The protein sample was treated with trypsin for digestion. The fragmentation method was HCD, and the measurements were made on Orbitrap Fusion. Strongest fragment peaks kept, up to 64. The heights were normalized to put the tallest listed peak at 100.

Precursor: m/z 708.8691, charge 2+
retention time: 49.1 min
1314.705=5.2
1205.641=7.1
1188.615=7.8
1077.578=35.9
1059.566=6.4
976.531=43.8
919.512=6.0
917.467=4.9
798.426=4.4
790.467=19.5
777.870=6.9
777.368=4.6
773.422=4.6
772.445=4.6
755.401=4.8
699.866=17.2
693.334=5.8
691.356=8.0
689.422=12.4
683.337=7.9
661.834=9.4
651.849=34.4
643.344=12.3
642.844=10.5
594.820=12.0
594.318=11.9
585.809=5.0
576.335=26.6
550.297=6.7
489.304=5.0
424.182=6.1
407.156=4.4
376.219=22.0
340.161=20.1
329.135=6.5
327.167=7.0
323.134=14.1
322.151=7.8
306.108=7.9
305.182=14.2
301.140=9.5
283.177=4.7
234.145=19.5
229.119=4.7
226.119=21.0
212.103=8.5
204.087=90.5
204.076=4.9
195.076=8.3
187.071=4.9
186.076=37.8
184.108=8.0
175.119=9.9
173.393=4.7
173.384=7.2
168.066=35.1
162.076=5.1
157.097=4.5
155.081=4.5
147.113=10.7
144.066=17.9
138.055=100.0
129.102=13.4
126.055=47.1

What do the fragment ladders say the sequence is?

Precursor: m/z 708.8691; charge: 2+; neutral mass: 1415.724 Da.

The y ions, taken from the C-terminus, build up from water plus a proton (19.018):
y1 147.113: +128.095 = K
y2 234.145: +87.032 = S
y3 305.182: +71.037 = A
y4 376.219: +71.037 = A
y5 489.304: +113.085 = L/I
y6 576.335: +87.031 = S
y7 689.422: +113.087 = L/I
y8 790.467: +101.045 = T
y9 919.512: +129.045 = E
y10 976.531: +57.019 = G
y11 1077.578: +101.047 = T
y12 1205.641: +128.063 = Q
Step from the final y ion to the whole peptide (MH+): 211.09 = perhaps N + P (order unknown)

With a proton (1.007) as the starting point, the b ladder from the N-terminus reads:
b2 212.103: +211.096 = perhaps N + P (order unknown)
b3 340.161: +128.058 = Q

The steps fix <gap 211.096>QTGETLSLAASK, where a mass stands for residues that they leave open. Read L as L or I.

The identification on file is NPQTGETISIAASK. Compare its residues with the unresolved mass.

NP accounts for the 211.096 gap (calc. 211.096).
Total: 1415.726 Da calculated, 1415.724 Da from the precursor.

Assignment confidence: 0.99
Fragment assignments: 976.531 y10, 1077.578 y11, 651.849 y13 2+, 576.335 y6, 376.219 y4, 226.119 int. PQ, 340.161 b3, 234.145 y2, 790.467 y8, 699.866 p-H2O 2+, 305.182 y3, 323.134 b3-NH3, 129.102 y1-H2O, 689.422 y7, 643.344 y13-H2O 2+ M+1, 594.820 y12-H2O 2+ M+1, 594.318 y12-H2O 2+, 147.113 y1, 642.844 y13-H2O 2+, 212.103 b2, 195.076 b2-NH3, 184.108 a2, 1188.615 y12-NH3, 322.151 b3-H2O, 1205.641 y12, 327.167 int. PQT, 1059.566 y11-H2O, 424.182 b4-NH3, 919.512 y9, 489.304 y5, 187.071 int. GE